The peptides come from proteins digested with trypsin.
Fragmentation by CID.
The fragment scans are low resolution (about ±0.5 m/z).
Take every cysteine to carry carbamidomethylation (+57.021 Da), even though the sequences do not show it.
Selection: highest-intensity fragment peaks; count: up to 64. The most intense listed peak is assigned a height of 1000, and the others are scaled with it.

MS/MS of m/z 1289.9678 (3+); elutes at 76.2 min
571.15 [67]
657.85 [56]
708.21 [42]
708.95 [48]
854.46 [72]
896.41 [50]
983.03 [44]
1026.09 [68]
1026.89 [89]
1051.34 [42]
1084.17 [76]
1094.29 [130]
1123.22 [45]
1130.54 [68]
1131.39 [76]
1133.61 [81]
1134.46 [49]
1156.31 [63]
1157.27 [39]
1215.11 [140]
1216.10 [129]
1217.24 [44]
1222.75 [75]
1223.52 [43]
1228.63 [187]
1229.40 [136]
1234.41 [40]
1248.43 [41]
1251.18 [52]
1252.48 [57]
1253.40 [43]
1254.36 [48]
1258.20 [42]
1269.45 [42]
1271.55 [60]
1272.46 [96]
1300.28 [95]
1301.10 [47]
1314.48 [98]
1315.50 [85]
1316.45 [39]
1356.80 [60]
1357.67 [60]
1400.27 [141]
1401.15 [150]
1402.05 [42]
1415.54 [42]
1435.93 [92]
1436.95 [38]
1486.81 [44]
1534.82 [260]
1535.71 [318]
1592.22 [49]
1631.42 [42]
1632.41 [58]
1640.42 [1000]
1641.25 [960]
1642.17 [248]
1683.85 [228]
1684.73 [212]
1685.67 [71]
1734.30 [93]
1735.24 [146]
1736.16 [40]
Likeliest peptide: IASETSPNPTASIGLYVDSGSIYETPSSFGATHLLER 0.99
Modifications: none
Mass error: -0.9 ppm
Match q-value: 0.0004
Peak labels: 896.41 is y8, 1130.54 is y10, 1314.48 is y12, 657.85 is y12^2, 1415.54 is y13, 854.46 is y15^2, 983.03 is y18^2, 1026.89 is y19^2, 1084.17 is y20^2, 1133.61 is y21^2, 1215.11 is y22^2, 1271.55 is y23^2, 1300.28 is y24^2, 1356.80 is y25^2, 1400.27 is y26^2, 1435.93 is y27^2, 1534.82 is y29^2, 1640.42 is y31^2, 1094.29 is y31^3, 1734.30 is y33^2, 1228.63 is y35^3, 1683.85 is y32^2 or b17-18, 1315.50 is y12 iso1